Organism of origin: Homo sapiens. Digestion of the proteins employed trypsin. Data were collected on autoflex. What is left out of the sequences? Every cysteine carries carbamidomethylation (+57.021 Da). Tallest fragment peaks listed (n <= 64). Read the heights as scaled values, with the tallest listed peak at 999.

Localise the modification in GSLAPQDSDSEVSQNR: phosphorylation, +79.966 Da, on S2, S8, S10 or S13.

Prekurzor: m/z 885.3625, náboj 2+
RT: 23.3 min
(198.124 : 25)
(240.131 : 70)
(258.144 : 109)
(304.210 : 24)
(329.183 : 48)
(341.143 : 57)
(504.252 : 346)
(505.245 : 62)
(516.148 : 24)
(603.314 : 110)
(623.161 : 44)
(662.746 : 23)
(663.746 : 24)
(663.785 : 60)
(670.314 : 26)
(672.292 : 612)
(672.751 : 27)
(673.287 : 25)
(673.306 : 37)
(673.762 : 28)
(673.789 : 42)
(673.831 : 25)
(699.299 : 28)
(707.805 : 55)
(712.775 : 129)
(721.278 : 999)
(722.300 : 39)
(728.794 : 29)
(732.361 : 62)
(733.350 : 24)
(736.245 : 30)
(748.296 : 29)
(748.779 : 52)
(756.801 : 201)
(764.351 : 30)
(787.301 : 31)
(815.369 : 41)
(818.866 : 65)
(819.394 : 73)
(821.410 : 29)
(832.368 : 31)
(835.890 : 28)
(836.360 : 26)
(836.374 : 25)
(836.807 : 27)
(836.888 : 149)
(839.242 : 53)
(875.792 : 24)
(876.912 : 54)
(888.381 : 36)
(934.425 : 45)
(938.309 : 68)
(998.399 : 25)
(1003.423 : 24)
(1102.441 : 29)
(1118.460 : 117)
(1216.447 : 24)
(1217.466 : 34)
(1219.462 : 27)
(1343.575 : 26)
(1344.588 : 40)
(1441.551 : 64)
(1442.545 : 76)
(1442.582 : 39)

S8 accounts for y7+ at 819.394 and y8+ at 934.425, which S10 cannot do. There is a fit between y4+ at 504.252, y5+ at 603.314 and y7+ at 819.394 and S8, and none between y4+ at 504.252, y5+ at 603.314 and y7+ at 819.394 and S13. The fragment evidence, b3+ at 258.144, y12++ at 721.278 and y13++ at 756.801, agrees with S8 but not with S2. The modification is located at S8, i.e. GSLAPQDS[+79.9663]DSEVSQNR.

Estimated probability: 0.99
Matched peaks: {"721.28": "y12++", "672.29": "y12-H3PO4++", "504.25": "y4+", "756.80": "y13++", "712.78": "y12-NH3++", "1118.46": "y10-H3PO4+", "603.31": "y5+", "258.14": "b3+", "1442.55": "y12+ isotope", "819.39": "y7+", "240.13": "b3-H2O+", "1441.55": "y12+", "732.36": "y6+", "341.14": "internal PQD", "707.81": "y13-H3PO4++", "329.18": "b4+", "934.43": "y8+", "1344.59": "y12-H3PO4+ isotope", "764.35": "y14-H3PO4++", "748.30": "y13-NH3++", "672.75": "y11++", "1343.58": "y12-H3PO4+", "836.37": "precursor-H3PO4++", "1216.45": "y10+", "663.75": "y11-H2O++"}